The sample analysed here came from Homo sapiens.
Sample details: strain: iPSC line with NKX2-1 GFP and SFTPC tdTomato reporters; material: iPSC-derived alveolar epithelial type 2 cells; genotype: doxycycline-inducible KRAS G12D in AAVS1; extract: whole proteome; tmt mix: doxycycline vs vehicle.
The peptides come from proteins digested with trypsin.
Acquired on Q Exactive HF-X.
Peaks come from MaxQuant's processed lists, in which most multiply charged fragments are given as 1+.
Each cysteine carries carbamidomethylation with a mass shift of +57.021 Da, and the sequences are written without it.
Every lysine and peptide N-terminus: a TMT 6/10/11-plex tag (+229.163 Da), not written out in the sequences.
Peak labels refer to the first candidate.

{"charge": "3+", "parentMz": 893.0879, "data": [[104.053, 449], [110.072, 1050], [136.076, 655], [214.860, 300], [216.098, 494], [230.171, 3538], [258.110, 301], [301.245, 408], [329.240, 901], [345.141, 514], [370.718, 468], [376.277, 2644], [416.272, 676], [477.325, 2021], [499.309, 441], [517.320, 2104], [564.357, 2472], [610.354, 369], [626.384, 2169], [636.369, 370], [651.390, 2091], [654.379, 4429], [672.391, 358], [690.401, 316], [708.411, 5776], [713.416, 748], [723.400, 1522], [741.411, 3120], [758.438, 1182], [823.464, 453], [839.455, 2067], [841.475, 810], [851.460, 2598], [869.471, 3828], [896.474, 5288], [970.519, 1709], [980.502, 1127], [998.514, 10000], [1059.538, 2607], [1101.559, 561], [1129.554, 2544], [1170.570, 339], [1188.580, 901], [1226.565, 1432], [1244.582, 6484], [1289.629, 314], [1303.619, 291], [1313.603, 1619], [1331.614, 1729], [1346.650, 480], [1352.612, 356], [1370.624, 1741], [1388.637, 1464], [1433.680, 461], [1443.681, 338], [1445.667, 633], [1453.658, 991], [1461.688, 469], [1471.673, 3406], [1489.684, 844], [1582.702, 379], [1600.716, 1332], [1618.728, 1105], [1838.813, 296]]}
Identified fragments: imm(M) at 104.053, imm(H) at 110.072, imm(Y) at 136.076, internal SQ at 216.098, cleaved tag at 230.171, internal QE at 258.110, a1 at 301.245, b1 at 329.240, internal SQE at 345.141, y1 at 376.277, b2 at 416.272, y2 at 477.325, b3-H2O at 499.309, b3 at 517.320, y3 at 564.357, a4 at 626.384, b4-H2O at 636.369, y4 at 651.390, b4 at 654.379, y5-H2O at 690.401, y5 at 708.411, a5 at 713.416, b5-H2O at 723.400, b5 at 741.411, y6 at 839.455, a6 at 841.475, b6-H2O at 851.460, b6 at 869.471, y7 at 896.474, a7 at 970.519, b7-H2O at 980.502, b7 at 998.514, y8 at 1059.538, a8 at 1101.559, b8 at 1129.554, y9-H2O at 1170.570, y9 at 1188.580, b9-H2O at 1226.565, b9 at 1244.582, y10 at 1289.629, a10 at 1303.619, b10-H2O at 1313.603, b10 at 1331.614, y11 at 1346.650, b11-H2O at 1370.624, b11 at 1388.637, y12 at 1433.680, a12 at 1461.688, b12-H2O at 1471.673, b12 at 1489.684, b13-H2O at 1600.716, b13 at 1618.728, b15 at 1838.813
Proposed peptide: VSTHSQEMDSGTEYGMGSSTK, probability 99%
Modified residues: only the fixed ones; Molecular formula: C104[13C]8H179N27[15N]2O42S2; Theoretical neutral mass: 2676.2413 Da; Precursor error: +0.2 ppm; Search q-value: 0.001; From protein: TRAF2 and NCK-interacting protein kinase (TNIK, Q9UKE5); Location: 950-970; Protein's organism: Homo sapiens; Observed mass: 2676.242 Da